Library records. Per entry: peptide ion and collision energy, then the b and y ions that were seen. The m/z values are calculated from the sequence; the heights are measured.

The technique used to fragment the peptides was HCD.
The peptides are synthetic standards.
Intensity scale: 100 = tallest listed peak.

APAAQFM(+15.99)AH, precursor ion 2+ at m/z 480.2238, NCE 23
156.077   8 y1
169.097   18 b2
227.114   2 y2
240.134   13 b3
311.171   8 b4
325.142   2 y5^2
374.149   3 y3
396.179   4 y7^2
439.230   6 b5
444.705   100 y8^2
521.218   13 y4
586.298   1 b6
649.276   11 y5
720.313   17 y6
733.334   2 b7
791.350   27 y7
804.371   4 b8
888.403   2 y8

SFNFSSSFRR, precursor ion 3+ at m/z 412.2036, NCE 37
175.119   100 y1
235.108   25 b2
239.648   4 y3^2
283.164   7 y4^2
326.680   19 y5^2
331.220   2 y2
349.151   5 b3
370.196   36 y6^2
443.730   52 y7^2
500.752   67 y8^2
652.353   12 y5
739.385   19 y6
886.453   2 y7

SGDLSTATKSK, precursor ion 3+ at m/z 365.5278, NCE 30
145.061   73 b2
147.113   35 y1
234.145   43 y2
260.088   49 b3
267.666   3 y5^2
318.190   12 y6^2
361.706   15 y7^2
362.240   22 y3
373.172   9 b4
418.248   9 y8^2
463.287   53 y4
504.272   8 y10^2
534.325   62 y5
635.372   63 y6
722.404   100 y7
835.488   8 y8

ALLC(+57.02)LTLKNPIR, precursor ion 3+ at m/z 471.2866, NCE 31
175.119   13 y1
185.128   33 b2
193.132   1 y3^2
288.203   1 y2
298.213   2 b3
314.200   3 y5^2
370.742   3 y6^2
385.256   17 y3
421.266   8 y7^2
477.808   19 y8^2
499.299   24 y4
557.824   74 y9^2
614.366   100 y10^2
627.394   23 y5
670.908   9 y11^2
740.478   17 y6
841.525   33 y7
954.609   25 y8
1114.640   3 y9

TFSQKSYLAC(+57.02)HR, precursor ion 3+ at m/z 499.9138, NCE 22
249.123   15 b2
272.126   2 y4^2
328.668   2 y5^2
472.209   7 y3
517.764   5 y8^2
543.246   17 y4
581.793   2 y9^2
625.309   100 y10^2
656.330   5 y5
698.843   10 y11^2
842.404   5 b7

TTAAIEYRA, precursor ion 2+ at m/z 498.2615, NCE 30
203.103   35 b2
246.156   2 y2
274.140   11 b3
326.177   5 y5^2
345.177   13 b4
361.695   3 y6^2
409.219   24 y3
538.262   43 y4
651.346   50 y5
722.383   58 y6
793.420   100 y7
894.468   6 y8